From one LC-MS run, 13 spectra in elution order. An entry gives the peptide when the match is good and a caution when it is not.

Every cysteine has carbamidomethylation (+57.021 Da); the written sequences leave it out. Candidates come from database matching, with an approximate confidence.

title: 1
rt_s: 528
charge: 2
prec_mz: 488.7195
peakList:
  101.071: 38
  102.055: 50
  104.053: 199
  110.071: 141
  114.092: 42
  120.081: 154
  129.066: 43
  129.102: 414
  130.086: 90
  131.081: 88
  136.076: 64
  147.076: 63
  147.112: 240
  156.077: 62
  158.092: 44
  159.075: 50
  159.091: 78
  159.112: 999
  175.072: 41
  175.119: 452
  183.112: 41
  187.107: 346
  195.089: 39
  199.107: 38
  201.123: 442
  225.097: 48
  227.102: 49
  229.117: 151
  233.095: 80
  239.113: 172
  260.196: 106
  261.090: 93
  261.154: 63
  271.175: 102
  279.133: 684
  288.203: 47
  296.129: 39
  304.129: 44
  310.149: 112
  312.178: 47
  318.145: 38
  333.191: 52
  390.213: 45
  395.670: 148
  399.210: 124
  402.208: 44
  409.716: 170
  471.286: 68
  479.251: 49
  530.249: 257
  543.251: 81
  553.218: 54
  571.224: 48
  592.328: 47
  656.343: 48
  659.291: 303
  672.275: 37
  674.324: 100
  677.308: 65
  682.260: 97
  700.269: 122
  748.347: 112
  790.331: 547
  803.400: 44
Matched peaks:
- 102.06: immonium E
- 104.05: immonium M
- 110.07: immonium H
- 158.09: y(1)-NH3
- 159.11: a(2)
- 175.12: y(1)
- 187.11: b(2)
- 225.10: int. SH
- 233.10: int. ME-CO
- 261.09: int. ME
- 312.18: y(2)
- 318.15: b(3)
- 395.67: y(6)++
- 399.21: y(3)
- 530.25: y(4)
- 659.29: y(5)
- 790.33: y(6)
Top candidate: SVMEMSHR
ID confidence: near certain, 99%
Measured neutral mass: 975.424 Da
Cleavage: one end was not made by the enzyme
Order not shown by the fragments: S1-V2

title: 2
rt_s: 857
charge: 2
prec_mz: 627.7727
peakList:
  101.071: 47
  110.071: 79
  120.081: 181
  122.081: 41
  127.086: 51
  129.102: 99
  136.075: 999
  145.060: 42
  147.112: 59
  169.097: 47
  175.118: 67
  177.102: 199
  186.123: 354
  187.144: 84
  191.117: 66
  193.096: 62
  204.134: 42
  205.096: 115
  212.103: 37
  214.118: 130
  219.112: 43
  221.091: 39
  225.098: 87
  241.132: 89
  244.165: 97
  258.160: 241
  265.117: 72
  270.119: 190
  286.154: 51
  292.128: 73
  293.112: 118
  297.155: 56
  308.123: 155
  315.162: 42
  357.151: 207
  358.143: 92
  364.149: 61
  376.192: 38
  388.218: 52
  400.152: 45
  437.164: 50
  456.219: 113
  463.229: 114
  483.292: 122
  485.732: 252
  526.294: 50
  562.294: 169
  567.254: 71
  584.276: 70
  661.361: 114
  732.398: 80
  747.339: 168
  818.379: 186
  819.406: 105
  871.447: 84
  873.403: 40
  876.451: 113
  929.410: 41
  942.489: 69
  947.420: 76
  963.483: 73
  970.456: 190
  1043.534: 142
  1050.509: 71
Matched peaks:
- 101.07: immonium Q
- 110.07: immonium H
- 136.08: immonium Y
- 145.06: b(2)
- 270.12: y(2)
- 308.12: b(3)
- 357.15: y(3)
- 364.15: int. YEA
- 437.16: b(4)
- 456.22: y(4)
- 567.25: y(5)-NH3
- 584.28: y(5)
- 747.34: y(6)
- 818.38: y(7)
- 929.41: y(8)-H2O
- 947.42: y(8)
Top candidate: SGYEAYQVSHN
ID confidence: near certain, 99%
Measured neutral mass: 1253.531 Da
Cleavage: one end was not made by the enzyme
Order not shown by the fragments: S1-G2, H10-N11

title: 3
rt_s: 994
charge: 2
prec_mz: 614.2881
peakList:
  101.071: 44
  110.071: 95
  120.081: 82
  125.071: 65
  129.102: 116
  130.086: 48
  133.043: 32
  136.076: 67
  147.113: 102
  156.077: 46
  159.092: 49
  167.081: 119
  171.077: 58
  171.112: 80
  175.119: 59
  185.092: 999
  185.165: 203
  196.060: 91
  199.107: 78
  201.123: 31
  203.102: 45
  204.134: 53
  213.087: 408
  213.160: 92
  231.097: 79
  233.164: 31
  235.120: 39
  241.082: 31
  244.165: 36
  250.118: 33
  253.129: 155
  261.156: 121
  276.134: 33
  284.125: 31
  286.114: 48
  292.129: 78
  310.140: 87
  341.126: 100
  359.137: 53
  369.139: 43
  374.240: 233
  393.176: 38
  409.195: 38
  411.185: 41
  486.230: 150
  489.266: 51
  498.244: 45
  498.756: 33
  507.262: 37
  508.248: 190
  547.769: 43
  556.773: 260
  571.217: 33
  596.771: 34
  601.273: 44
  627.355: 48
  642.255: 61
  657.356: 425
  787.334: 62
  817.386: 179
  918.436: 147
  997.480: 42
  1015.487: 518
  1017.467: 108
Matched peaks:
- 129.10: y(1)-H2O
- 130.09: y(1)-NH3
- 133.04: immonium C(cam)
- 147.11: y(1)
- 171.11: int. LG
- 185.09: a(2)
- 199.11: int. PT
- 204.13: y(2)
- 213.09: b(2)
- 261.16: y(3)
- 284.13: int. PAD
- 292.13: b(3)-H2O
- 310.14: b(3)
- 341.13: int. PTC-H2O
- 359.14: int. PTC
- 374.24: y(4)
- 393.18: b(4)-H2O
- 409.20: y(8)++
- 411.19: b(4)
- 489.27: y(5)
- 508.25: y(10)++
- 547.77: y(11)-H2O++
- 556.77: y(11)++
- 571.22: b(5)
- 642.26: int. PTCPAD
- 657.36: y(7)
- 817.39: y(8)
- 918.44: y(9)
- 997.48: y(10)-H2O
- 1015.49: y(10)
Top candidate: DPPTCPADLGGK
ID confidence: near certain, 99%
Measured neutral mass: 1226.562 Da
Cleavage: one end was not made by the enzyme
Order not shown by the fragments: P6-A7

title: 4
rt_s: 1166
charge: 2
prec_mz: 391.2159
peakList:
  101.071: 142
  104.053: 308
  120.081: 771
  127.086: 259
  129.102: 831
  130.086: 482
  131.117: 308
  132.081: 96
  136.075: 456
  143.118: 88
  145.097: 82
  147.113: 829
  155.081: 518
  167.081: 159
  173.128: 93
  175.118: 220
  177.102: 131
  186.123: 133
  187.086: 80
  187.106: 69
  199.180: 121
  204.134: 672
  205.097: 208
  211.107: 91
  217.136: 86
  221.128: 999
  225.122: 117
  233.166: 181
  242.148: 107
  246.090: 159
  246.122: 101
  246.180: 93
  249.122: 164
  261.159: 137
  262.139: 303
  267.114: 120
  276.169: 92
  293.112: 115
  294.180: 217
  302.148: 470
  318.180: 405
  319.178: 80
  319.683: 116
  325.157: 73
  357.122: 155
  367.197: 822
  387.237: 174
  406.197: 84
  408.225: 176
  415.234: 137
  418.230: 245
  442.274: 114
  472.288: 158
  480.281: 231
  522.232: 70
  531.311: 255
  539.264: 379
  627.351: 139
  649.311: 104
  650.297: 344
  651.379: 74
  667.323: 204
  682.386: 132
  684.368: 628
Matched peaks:
- 120.08: immonium F
- 127.09: a(2)
- 129.10: y(1)-H2O
- 130.09: y(1)-NH3
- 136.08: immonium Y
- 147.11: y(1)
- 155.08: b(2)
- 177.10: int. GF-CO
- 186.12: y(2)-H2O
- 187.11: y(2)-NH3
- 204.13: y(2)
- 205.10: int. GF
- 233.17: int. FI-CO
- 261.16: int. FI
- 302.15: b(3)
- 318.18: int. GFI
- 367.20: y(3)
- 387.24: a(4)
- 415.23: b(4)
- 480.28: y(4)
- 627.35: y(5)
- 684.37: y(6)
Top candidate: PGFIYGK
ID confidence: near certain, 99%
Measured neutral mass: 780.417 Da
Order not shown by the fragments: none

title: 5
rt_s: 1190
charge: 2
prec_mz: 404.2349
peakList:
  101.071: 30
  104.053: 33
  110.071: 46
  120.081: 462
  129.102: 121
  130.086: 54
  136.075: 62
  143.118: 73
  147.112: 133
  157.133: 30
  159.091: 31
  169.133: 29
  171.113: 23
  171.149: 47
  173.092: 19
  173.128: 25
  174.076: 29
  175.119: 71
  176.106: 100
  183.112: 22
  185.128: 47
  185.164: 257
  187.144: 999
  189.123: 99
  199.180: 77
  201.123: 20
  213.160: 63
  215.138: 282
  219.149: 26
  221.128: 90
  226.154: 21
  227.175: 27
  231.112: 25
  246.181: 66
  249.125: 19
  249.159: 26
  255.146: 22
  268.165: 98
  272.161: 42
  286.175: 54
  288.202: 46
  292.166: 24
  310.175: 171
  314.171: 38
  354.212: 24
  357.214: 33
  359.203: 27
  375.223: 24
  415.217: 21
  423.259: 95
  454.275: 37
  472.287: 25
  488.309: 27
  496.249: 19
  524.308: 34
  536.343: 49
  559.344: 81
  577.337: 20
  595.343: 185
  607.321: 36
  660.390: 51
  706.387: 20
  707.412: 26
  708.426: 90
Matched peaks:
- 120.08: immonium F
- 129.10: y(1)-H2O
- 130.09: y(1)-NH3
- 147.11: y(1)
- 221.13: a(2)
- 231.11: b(2)-H2O
- 246.18: y(2)
- 249.13: b(2)
- 268.17: int. TAI-H2O
- 286.18: int. TAI
- 292.17: a(3)
- 314.17: int. AIE
- 357.21: y(3)-H2O
- 375.22: y(3)
- 415.22: int. TAIE
- 488.31: y(4)
- 559.34: y(5)
- 660.39: y(6)
Top candidate: FTAIEVK
ID confidence: very likely, 95%
Measured neutral mass: 806.455 Da
Cleavage: one end was not made by the enzyme
Order not shown by the fragments: none

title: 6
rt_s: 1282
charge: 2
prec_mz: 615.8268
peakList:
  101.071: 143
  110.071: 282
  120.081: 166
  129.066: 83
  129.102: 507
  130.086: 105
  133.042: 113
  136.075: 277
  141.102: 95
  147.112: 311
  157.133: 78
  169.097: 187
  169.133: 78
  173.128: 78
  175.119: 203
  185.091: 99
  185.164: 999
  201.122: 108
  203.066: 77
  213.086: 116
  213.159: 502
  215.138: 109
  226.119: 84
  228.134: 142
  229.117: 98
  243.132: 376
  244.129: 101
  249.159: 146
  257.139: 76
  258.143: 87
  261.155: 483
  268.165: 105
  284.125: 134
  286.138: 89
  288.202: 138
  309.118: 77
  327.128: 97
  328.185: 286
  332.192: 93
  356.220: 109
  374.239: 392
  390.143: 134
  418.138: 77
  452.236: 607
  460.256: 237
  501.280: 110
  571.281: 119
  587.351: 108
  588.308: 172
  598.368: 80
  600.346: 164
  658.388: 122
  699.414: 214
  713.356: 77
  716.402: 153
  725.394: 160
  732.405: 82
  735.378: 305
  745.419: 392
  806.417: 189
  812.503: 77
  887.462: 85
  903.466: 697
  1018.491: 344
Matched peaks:
- 101.07: immonium Q
- 120.08: immonium F
- 129.07: int. GA
- 129.10: y(1)-H2O
- 130.09: y(1)-NH3
- 141.10: int. PA-CO
- 147.11: y(1)
- 169.10: int. PA
- 185.09: int. DP-CO
- 185.16: a(2)
- 201.12: int. LD-CO
- 213.09: int. DP
- 213.16: b(2)
- 229.12: int. LD
- 258.14: y(2)-NH3
- 284.13: int. DPA
- 328.19: b(3)
- 332.19: y(3)
- 452.24: y(9)++
- 571.28: y(6)-NH3
- 588.31: y(6)
- 735.38: y(7)
- 806.42: y(8)
- 903.47: y(9)
- 1018.49: y(10)
Top candidate: VLDPAFQGAGQK
ID confidence: near certain, 99%
Measured neutral mass: 1229.639 Da
Order not shown by the fragments: V1-L2, Q7-A9, G10-Q11

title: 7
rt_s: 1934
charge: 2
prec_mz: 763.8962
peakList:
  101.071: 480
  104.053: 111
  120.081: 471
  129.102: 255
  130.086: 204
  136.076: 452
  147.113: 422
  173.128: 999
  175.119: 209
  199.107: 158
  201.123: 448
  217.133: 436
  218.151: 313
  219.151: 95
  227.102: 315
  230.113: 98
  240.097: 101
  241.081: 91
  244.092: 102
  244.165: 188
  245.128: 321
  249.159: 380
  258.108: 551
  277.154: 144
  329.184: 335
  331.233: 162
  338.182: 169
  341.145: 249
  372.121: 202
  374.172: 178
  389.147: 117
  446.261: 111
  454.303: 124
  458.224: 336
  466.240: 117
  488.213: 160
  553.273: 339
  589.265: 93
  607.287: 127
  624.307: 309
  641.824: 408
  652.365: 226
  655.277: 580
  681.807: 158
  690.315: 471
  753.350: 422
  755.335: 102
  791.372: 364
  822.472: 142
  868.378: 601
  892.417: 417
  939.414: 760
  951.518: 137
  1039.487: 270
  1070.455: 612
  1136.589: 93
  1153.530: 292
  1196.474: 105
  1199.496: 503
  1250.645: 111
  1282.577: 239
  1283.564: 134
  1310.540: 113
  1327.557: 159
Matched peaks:
- 101.07: immonium Q
- 120.08: immonium F
- 129.10: y(1)-H2O
- 130.09: y(1)-NH3
- 136.08: immonium Y
- 147.11: y(1)
- 249.16: a(2)
- 277.15: b(2)
- 374.17: b(3)-NH3
- 652.37: y(6)
- 822.47: y(8)
- 951.52: y(9)
- 1136.59: y(11)
- 1250.65: y(12)
Top candidate: LYNGQEAVSTGFIK
ID confidence: very likely, 90%
Measured neutral mass: 1525.778 Da
Cleavage: one end was not made by the enzyme
Order not shown by the fragments: L1-Y2, G4-Q5, A7-V8, S9-I13

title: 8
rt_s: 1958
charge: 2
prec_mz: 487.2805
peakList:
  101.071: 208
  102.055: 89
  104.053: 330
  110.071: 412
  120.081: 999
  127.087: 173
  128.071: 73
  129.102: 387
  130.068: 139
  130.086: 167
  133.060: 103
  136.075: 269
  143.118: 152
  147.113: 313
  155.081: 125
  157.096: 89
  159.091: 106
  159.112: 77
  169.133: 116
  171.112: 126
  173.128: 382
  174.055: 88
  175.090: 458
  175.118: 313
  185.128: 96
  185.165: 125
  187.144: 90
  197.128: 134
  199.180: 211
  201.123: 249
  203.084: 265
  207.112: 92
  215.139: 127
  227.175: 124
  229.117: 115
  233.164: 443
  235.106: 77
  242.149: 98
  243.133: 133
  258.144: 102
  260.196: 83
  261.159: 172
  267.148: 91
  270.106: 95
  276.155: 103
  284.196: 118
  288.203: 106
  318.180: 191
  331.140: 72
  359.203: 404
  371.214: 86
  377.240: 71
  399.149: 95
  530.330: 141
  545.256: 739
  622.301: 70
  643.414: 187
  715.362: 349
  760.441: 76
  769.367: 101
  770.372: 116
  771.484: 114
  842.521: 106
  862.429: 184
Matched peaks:
- 101.07: immonium Q
- 102.06: immonium E
- 104.05: immonium M
- 175.09: a(2)
- 175.12: y(1)
- 203.08: b(2)
- 288.20: y(2)
- 331.14: b(3)
- 377.24: y(6)-H2O++
- 530.33: y(4)
- 643.41: y(5)
- 771.48: y(6)
- 842.52: y(7)
Top candidate: MAQIEILR
ID confidence: very likely, 85%
Taxon: Arabidopsis thaliana
Measured neutral mass: 972.546 Da
Cleavage: one end was not made by the enzyme
Order not shown by the fragments: E5-I6

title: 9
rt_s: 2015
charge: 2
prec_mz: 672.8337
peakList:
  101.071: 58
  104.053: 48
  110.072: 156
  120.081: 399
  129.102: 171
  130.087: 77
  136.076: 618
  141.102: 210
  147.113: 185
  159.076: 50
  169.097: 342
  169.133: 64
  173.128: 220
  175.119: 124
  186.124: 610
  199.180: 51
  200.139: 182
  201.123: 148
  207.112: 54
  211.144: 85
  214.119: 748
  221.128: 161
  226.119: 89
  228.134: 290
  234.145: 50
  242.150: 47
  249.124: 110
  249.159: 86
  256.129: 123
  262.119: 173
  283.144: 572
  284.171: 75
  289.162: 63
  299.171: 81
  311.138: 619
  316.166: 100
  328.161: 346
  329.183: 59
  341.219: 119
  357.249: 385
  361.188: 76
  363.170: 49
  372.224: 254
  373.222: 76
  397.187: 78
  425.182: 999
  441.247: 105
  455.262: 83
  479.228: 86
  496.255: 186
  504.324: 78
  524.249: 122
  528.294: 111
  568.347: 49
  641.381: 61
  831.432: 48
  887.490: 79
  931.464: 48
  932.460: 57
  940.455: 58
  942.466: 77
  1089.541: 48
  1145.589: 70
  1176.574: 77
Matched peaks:
- 110.07: immonium H
- 120.08: immonium F
- 129.10: y(1)-H2O
- 130.09: y(1)-NH3
- 141.10: a(2)
- 147.11: y(1)
- 169.10: b(2)
- 228.13: a(3)
- 256.13: b(3)
- 284.17: y(2)
- 528.29: y(4)
- 641.38: y(5)
- 942.47: y(8)
- 1089.54: y(9)
- 1176.57: y(10)
Top candidate: PASFGEDLPFHK
ID confidence: very likely, 90%
Measured neutral mass: 1343.653 Da
Order not shown by the fragments: P1-A2, G5-D7, P9-F10

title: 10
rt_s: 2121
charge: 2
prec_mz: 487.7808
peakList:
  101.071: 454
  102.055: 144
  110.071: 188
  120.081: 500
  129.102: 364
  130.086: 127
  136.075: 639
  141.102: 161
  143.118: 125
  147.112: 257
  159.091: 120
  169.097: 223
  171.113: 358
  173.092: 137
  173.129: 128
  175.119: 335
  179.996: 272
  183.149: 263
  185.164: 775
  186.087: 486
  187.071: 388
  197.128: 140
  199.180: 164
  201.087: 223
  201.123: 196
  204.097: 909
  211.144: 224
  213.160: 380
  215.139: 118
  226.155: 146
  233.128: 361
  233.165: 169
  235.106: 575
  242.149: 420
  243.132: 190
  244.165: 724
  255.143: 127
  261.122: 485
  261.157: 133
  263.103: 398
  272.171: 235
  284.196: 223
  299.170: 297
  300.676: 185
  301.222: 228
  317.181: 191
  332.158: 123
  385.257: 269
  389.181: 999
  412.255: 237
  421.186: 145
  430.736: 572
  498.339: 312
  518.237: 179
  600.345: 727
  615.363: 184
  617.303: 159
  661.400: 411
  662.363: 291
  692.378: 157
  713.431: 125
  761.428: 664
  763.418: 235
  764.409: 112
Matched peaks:
- 129.10: y(1)-H2O
- 130.09: y(1)-NH3
- 136.08: immonium Y
- 147.11: y(1)
- 159.09: immonium W
- 183.15: a(2)
- 211.14: b(2)
- 226.16: y(2)-H2O
- 244.17: y(2)
- 430.74: y(7)++
- 692.38: y(5)
- 763.42: y(6)
Top candidate: LPAYWVPK with an M+1 precursor
ID confidence: likely, 80%
Measured neutral mass: 973.547 Da (M+1 peak)

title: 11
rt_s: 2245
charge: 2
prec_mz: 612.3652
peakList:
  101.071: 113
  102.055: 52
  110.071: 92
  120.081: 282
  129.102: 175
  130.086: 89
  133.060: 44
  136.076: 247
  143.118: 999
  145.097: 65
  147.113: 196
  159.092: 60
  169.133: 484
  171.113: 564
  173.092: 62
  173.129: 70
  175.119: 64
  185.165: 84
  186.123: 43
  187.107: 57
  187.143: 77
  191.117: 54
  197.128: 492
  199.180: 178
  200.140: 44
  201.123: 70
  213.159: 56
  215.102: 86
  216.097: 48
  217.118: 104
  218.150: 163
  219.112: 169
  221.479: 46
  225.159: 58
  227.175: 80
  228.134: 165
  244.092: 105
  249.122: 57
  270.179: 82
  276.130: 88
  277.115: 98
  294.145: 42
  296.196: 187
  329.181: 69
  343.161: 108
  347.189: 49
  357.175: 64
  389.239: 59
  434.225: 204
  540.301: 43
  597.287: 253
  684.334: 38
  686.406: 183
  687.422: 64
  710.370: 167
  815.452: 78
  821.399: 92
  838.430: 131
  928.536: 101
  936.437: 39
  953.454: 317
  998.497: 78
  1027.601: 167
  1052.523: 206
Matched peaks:
- 102.06: immonium E
- 129.10: y(1)-H2O
- 130.09: y(1)-NH3
- 147.11: y(1)
- 169.13: a(2)
- 197.13: b(2)
- 296.20: b(3)
- 389.24: y(3)
- 540.30: int. PTVLE
- 686.41: y(6)
- 815.45: y(7)
- 928.54: y(8)
- 1027.60: y(9)
Top candidate: PVVLEPTVLEK
ID confidence: near certain, 99%
Measured neutral mass: 1222.716 Da
Order not shown by the fragments: P1-V2, P6-V8, L9-E10

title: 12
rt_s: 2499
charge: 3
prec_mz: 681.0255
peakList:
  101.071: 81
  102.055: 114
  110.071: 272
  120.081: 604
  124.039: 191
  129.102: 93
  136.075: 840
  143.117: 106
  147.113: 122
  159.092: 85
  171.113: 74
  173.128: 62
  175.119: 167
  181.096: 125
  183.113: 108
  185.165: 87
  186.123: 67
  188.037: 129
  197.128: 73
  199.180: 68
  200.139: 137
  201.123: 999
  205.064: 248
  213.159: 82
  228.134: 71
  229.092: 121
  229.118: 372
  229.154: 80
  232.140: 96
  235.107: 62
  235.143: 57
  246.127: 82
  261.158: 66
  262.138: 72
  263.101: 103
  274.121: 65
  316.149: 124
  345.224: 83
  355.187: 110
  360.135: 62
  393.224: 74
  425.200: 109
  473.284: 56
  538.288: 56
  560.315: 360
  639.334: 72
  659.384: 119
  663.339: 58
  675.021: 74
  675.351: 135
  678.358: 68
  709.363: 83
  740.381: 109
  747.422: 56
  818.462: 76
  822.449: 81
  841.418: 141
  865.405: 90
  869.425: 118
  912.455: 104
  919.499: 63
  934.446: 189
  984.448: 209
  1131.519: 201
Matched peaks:
- 101.07: a(1)
- 110.07: immonium H
- 120.08: immonium F
- 136.08: immonium Y
- 175.12: y(1)
- 200.14: a(2)
- 228.13: b(2)
- 393.22: y(3)
- 675.02: precursor-H2O+++
- 675.35: precursor-NH3+++
- 678.36: y(6)
- 709.36: b(13)-NH3++
- 841.42: y(7)
- 912.46: y(8)
Top candidate: QVSHNLLLSHAYAVDAFR
ID confidence: toss-up, 60%
Measured neutral mass: 2040.055 Da

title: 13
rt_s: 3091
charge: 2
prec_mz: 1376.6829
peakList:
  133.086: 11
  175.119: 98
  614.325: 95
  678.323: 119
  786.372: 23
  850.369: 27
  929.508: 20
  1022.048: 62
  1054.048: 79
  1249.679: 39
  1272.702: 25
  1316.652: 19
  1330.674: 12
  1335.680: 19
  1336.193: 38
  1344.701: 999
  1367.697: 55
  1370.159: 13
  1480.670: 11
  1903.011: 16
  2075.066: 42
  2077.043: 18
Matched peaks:
- 175.12: y(1)
- 614.33: y(5)-CH4SO
- 678.32: y(5)
- 786.37: y(7)-CH4SO
- 850.37: y(7)
- 929.51: b(8)
- 1022.05: y(18)-CH4SO++
- 1054.05: y(18)++
- 1272.70: b(11)
- 1480.67: y(13)
- 1903.01: b(17)
Top candidate: VGYNPDK[Trimethyl]IPFVPISGFEGDNM[Oxidation]IER
ID confidence: toss-up, 40%
Measured neutral mass: 2751.351 Da

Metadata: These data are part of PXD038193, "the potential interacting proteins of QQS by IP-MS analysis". The origin of the sample is Arabidopsis thaliana. Conditions of this sample: material: anthers; time: flower stage 12-15; genotype: wild type; extract: anti-FLAG immunoprecipitation. Digestion of the proteins employed trypsin. Instrument = LTQ; fragmentation = HCD.